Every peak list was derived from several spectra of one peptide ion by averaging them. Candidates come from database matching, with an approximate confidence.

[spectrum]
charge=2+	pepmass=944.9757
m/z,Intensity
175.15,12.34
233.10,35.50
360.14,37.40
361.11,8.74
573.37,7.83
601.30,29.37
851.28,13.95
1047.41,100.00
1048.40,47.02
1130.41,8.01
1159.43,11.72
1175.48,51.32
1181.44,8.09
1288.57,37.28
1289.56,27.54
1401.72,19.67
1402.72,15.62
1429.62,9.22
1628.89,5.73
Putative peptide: M[+15.9949]IVQLIQPVAC[+57.0215]EQGMR
Conf.: 99%
Formula: C79H137N23O24S3
Calculated monoisotopic mass: 1887.9369 Da
Bonds covered: 8 of 15
Identified fragments: 175.15 = y(1), 851.28 = y(7), 1047.41 = y(9), 1175.48 = y(10), 1288.57 = y(11), 1401.72 = y(12), 1628.89 = y(14), 360.14 = b(3), 601.30 = b(5), 233.10 = a(2), 573.37 = a(5), 361.11 = b(3) isotope, 1048.40 = y(9) isotope, 1289.56 = y(11) isotope, 1402.72 = y(12) isotope

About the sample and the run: The sample was prepared from Zea mays. Fragmentation method: HCD. MS2 resolution: low (0.5 m/z tolerance).